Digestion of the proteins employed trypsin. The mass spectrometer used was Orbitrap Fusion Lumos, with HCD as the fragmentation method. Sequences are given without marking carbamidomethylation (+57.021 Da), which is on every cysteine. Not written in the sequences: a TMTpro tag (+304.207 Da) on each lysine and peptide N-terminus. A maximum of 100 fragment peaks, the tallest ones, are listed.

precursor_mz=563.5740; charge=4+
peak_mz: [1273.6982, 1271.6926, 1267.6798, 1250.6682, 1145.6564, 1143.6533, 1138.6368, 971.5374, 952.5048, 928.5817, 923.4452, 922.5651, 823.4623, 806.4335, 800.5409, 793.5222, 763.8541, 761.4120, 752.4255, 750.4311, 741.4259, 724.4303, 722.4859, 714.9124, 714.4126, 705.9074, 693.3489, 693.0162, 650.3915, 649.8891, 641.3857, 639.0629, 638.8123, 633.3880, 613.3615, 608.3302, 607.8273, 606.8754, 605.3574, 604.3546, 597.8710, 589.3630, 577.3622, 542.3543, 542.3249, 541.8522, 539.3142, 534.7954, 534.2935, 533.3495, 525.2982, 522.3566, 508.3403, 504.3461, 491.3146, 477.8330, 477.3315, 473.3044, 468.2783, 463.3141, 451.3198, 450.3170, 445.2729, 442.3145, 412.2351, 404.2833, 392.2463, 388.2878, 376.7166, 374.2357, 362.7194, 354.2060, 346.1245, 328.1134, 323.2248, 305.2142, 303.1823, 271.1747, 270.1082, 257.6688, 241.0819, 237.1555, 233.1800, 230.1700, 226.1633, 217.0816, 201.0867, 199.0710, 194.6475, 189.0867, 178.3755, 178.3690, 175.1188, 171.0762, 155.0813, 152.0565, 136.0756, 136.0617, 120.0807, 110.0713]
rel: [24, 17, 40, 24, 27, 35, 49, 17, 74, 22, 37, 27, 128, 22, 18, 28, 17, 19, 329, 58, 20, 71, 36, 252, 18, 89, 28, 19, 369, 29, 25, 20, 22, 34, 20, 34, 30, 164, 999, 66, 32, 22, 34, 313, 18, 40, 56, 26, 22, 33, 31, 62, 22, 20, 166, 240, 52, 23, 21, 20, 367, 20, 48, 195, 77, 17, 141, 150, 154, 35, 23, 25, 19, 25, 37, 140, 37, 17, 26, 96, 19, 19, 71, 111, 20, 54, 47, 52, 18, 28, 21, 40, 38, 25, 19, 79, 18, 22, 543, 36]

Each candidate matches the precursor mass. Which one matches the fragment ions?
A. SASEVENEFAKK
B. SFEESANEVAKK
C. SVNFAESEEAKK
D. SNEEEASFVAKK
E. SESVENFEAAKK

The answer is C.

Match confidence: firm, 99%
Annotated peaks:
m/z 451.3198: y1
m/z 226.1633: y1 2+
m/z 442.3145: y2 2+
m/z 477.8330: y3 2+
m/z 542.3543: y4 2+
m/z 606.8754: y5 2+
m/z 650.3915: y6 2+
m/z 714.9124: y7 2+
m/z 750.4311: y8 2+
m/z 392.2463: b1
m/z 491.3146: b2
m/z 605.3574: b3
m/z 752.4255: b4
m/z 823.4623: b5
m/z 952.5048: b6
m/z 533.3495: y4-H2O 2+
m/z 597.8710: y5-H2O 2+
m/z 641.3857: y6-H2O 2+
m/z 705.9074: y7-H2O 2+
m/z 741.4259: y8-H2O 2+
m/z 473.3044: b2-H2O
m/z 806.4335: b5-NH3
m/z 577.3622: a3
m/z 724.4303: a4
m/z 189.0867: internal ES-CO
m/z 199.0710: internal ES-H2O
m/z 201.0867: internal AE
m/z 217.0816: internal ES
m/z 328.1134: internal ESE-H2O
m/z 346.1245: internal ESE
m/z 504.3461: internal AK
m/z 633.3880: internal EAK
m/z 120.0807: imm(F)
m/z 305.2142: intact tag